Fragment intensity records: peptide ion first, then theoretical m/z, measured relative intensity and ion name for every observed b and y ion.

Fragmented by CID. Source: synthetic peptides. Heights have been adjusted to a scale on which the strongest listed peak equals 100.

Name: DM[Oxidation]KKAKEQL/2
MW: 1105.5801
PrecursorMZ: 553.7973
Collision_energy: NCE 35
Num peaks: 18
260.160 3 y2+
263.070 5 b2+
294.671 1 y5++
359.699 1 b6++
389.203 1 y3+
391.165 3 b3+
422.766 9 y7++
488.250 45 b8++
496.284 100 y8++
517.298 7 y4+
519.260 3 b4+
588.335 12 y5+
590.297 4 b5+
716.430 13 y6+
718.392 8 b6+
844.525 12 y7+
847.434 4 b7+
975.493 2 b8+

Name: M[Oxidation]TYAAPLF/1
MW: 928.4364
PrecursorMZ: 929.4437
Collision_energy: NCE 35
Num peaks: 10
279.170 1 y2+
376.223 39 y3+
412.154 6 b3+
447.260 21 y4+
483.191 14 b4+
518.297 6 y5+
554.228 100 b5+
651.281 4 b6+
681.361 8 y6+
764.365 49 b7+

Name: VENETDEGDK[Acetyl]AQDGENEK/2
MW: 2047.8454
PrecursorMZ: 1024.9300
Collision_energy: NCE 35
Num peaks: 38
390.198 16 y3+
472.204 9 b4+
519.241 3 y4+
530.749 1 y9++
573.251 7 b5+
576.262 58 y5+
616.773 2 y11++
681.294 3 y12++
688.278 19 b6+
691.289 74 y6+
737.302 1 b13++
738.808 3 y13++
789.332 3 y14++
817.321 23 b7+
819.348 59 y7+
830.334 3 b15++
853.853 3 y15++
874.342 7 b8+
890.385 100 y8+
910.874 40 y16++
951.877 3 b17++
975.396 3 y17++
989.369 35 b9+
1060.491 51 y9+
1159.475 36 b10+
1175.517 25 y10+
1230.512 44 b11+
1232.539 85 y11+
1358.571 27 b12+
1361.582 49 y12+
1473.598 42 b13+
1476.609 35 y13+
1530.619 2 b14+
1577.656 29 y14+
1659.662 8 b15+
1706.699 4 y15+
1773.705 7 b16+
1902.747 9 b17+

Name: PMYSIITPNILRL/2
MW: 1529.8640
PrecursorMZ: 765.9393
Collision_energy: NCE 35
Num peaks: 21
229.101 4 b2+
288.203 3 y2+
392.164 14 b3+
401.287 6 y3+
479.196 9 b4+
514.371 2 y4+
592.280 26 b5+
628.414 2 y5+
651.893 4 y11++
700.392 46 b12++
705.364 36 b6+
725.467 72 y6+
806.412 18 b7+
826.515 82 y7+
939.599 100 y8+
1017.507 1 b9+
1052.683 13 y9+
1130.591 6 b10+
1139.715 16 y10+
1243.676 3 b11+
1302.778 14 y11+

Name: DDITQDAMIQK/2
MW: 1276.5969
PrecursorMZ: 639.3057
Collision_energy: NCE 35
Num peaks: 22
231.061 6 b2+
275.171 25 y2+
295.670 3 y5++
344.145 25 b3+
388.255 42 y3+
417.213 4 y7++
445.193 31 b4+
467.737 14 y8++
519.296 44 y4+
524.279 48 y9++
573.251 19 b5+
581.792 10 y10++
590.333 33 y5+
688.278 20 b6+
705.360 55 y6+
759.316 30 b7+
833.419 44 y7+
890.356 32 b8+
934.466 100 y8+
1003.440 53 b9+
1047.550 7 y9+
1131.499 39 b10+

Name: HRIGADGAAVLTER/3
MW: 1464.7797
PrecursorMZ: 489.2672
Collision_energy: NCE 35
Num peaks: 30
259.650 4 y4++
268.159 1 b5++
294.167 3 b2+
309.184 7 y5++
325.672 27 b6++
344.703 2 y6++
354.183 11 b7++
380.222 1 y7++
389.701 60 b8++
405.209 35 y3+
407.251 2 b3+
408.732 19 y8++
425.220 100 b9++
464.273 2 b4+
466.246 7 y9++
474.754 37 b10++
518.293 90 y4+
531.296 15 b11++
535.310 2 b5+
586.817 3 y12++
617.362 42 y5+
650.337 3 b6+
664.868 3 y13++
688.399 26 y6+
707.358 4 b7+
759.436 2 y7+
778.395 12 b8+
816.457 12 y8+
849.433 17 b9+
948.501 3 b10+

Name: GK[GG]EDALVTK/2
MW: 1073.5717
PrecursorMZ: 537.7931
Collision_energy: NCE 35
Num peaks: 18
230.660 10 y4++
248.160 57 y2+
272.622 4 b4++
300.167 27 b2+
347.229 33 y3+
414.217 3 b7++
429.209 21 b3+
460.313 16 y4+
464.740 2 b8++
509.282 39 y8++
531.350 30 y5+
544.236 6 b4+
615.273 11 b5+
646.377 35 y6+
728.357 29 b6+
775.420 100 y7+
827.426 86 b7+
928.473 15 b8+

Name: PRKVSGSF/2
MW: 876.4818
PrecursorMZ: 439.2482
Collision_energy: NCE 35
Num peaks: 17
166.086 31 y1+
253.118 34 y2+
254.161 23 b2+
284.682 6 b5++
310.140 3 y3+
312.671 5 y6++
313.193 17 b6++
356.709 100 b7++
382.256 17 b3+
390.722 17 y7++
397.172 11 y4+
481.325 18 b4+
496.240 3 y5+
568.357 20 b5+
624.335 6 y6+
625.378 38 b6+
712.410 12 b7+